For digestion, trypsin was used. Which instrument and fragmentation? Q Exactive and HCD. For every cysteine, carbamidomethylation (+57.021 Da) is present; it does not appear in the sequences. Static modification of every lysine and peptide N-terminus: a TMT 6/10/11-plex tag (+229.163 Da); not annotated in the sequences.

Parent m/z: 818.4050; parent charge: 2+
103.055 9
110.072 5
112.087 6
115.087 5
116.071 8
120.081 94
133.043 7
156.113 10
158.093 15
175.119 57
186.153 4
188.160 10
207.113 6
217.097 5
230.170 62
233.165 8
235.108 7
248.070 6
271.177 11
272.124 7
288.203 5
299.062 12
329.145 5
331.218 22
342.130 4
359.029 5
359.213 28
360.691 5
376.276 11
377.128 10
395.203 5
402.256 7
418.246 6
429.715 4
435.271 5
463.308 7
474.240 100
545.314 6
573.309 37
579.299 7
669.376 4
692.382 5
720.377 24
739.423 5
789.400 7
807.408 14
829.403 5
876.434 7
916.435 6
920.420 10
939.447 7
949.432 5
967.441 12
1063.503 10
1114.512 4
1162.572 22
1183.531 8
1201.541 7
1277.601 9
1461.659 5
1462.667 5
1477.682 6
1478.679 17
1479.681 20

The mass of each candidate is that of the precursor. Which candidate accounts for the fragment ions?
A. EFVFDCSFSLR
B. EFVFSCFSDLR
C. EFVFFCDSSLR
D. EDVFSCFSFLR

D. The number of matched b and y ions is 5 for A, 4 for B, 4 for C and 17 for D.

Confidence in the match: 99%
Fragment matches:
474.240,b2
120.081,F immonium
230.170,whole tag
175.119,y1
573.309,b3
359.213,b1
720.377,b4
331.218,a1
1162.572,y9
158.093,y1-17
807.408,b5
967.441,b6
271.177,y2-17
1063.503,y8
1277.601,y10
1183.531,b8-18
939.447,a6
789.400,b5-18
235.108,internal FS
1201.541,b8
133.043,C(cam) immonium
112.087,R-17 immonium
916.435,y7
418.246,y3-17
207.113,internal FS-28
545.314,a3
248.070,internal SC
949.432,b6-18
692.382,a4
288.203,y2
435.271,y3
829.403,y6
217.097,internal FS-18
1114.512,b7
669.376,y5